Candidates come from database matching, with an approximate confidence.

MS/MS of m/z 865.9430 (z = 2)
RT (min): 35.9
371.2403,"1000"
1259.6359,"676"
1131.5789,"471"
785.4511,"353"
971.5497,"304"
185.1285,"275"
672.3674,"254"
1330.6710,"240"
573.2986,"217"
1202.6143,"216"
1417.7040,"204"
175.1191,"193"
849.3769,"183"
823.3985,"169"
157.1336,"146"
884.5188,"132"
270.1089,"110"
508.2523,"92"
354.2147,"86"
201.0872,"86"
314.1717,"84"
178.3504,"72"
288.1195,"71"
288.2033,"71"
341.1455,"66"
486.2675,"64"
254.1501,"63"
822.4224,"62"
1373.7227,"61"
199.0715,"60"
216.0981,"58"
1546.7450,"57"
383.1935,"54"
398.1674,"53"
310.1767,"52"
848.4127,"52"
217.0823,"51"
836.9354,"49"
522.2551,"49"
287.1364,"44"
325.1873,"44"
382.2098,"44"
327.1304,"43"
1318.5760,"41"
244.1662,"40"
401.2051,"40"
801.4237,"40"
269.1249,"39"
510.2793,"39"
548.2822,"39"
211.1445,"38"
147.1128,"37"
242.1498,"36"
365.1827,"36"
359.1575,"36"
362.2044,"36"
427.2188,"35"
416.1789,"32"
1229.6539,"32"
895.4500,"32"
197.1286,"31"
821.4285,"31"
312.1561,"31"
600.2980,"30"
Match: LAESAGAC[+57.0215]SVIVSDPVR
Probability: 0.50
Other possibilities: IAESAGAC[+57.0215]SVIVSDPVR - 0.50
The I/L forms fit the peaks equally well.
Precursor neutral mass: 1729.871 Da
Ion assignments under the best match:
- 371.2403: y3
- 1259.6359: y12
- 1131.5789: y10
- 785.4511: y7
- 971.5497: y9
- 185.1285: b2
- 672.3674: y6
- 1330.6710: y13
- 573.2986: y5
- 1202.6143: y11
- 1417.7040: y14
- 175.1191: y1
- 157.1336: a2
- 884.5188: y8
- 270.1089: internal AES-H2O
- 354.2147: y3-NH3
- 201.0872: internal AE
- 314.1717: b3
- 288.1195: internal AES
- 486.2675: y4
- 199.0715: internal ES-H2O
- 216.0981: internal SAG
- 1546.7450: y15
- 383.1935: b4-H2O
- 217.0823: internal ES
- 287.1364: internal SAGA
- 401.2051: b4
- 359.1575: internal AESA
- 197.1286: internal PV
- 312.1561: internal DPV
- 600.2980: b7

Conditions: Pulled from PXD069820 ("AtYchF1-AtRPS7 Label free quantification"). Sample: Arabidopsis thaliana. Experimental condition: material: whole seedlings; time: 11 days old. The proteins had been digested by trypsin. Measured on Orbitrap Fusion Lumos (HCD).